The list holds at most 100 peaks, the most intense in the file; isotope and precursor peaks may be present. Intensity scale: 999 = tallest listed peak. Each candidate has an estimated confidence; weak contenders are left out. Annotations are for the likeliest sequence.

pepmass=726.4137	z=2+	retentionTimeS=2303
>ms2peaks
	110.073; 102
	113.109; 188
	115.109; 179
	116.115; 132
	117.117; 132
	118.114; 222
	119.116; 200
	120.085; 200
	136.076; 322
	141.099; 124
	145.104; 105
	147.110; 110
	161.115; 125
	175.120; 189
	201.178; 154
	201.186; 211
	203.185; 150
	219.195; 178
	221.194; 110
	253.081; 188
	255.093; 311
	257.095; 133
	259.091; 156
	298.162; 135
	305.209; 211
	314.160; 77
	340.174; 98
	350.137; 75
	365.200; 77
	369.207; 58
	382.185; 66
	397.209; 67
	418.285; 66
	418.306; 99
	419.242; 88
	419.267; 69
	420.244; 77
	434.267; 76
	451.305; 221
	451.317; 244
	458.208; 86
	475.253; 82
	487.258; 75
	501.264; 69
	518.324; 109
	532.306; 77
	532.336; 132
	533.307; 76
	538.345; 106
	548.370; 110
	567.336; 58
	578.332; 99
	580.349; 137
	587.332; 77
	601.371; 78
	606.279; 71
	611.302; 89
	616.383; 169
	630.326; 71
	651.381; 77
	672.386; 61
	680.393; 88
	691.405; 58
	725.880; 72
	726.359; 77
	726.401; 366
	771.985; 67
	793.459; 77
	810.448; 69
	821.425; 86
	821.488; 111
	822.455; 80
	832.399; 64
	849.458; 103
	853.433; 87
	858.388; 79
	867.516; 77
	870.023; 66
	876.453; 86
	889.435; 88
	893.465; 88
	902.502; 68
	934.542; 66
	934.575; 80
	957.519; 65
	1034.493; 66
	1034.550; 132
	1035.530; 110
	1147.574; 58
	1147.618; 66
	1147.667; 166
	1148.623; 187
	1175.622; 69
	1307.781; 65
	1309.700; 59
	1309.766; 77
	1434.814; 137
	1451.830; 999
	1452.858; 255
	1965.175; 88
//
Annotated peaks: 113.109 (reporter), 115.109 (reporter), 116.115 (reporter), 117.117 (reporter), 118.114 (reporter), 119.116 (reporter), 175.120 (y1), 532.336 (b2), 672.386 (b4-H2O), 849.458 (y7), 902.502 (y8-H2O), 934.542 (b6), 1034.550 (y9)
Likeliest peptide: [+304.2054]-LNASMIMLVR (0.90)
PTMs: an iTRAQ 8-plex tag on the N-terminus | Elemental formula: C56[13C]7H114N17[15N]O16S2 | Precursor mass error: -12.3 ppm | Share of listed intensity explained: 15% | Bonds covered: 5 of 9 | Residues the ladder does not order: S4-I6, M7-V9

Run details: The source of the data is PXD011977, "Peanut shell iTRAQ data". The sample under study is from Arachis hypogaea. Conditions of this sample: run type: fraction series; material: shell; extract: high-pH reversed-phase peptide fraction; itraq channels: mixed treatment conditions. Digestion of the proteins employed trypsin. What were the spectra measured on? TripleTOF 5600.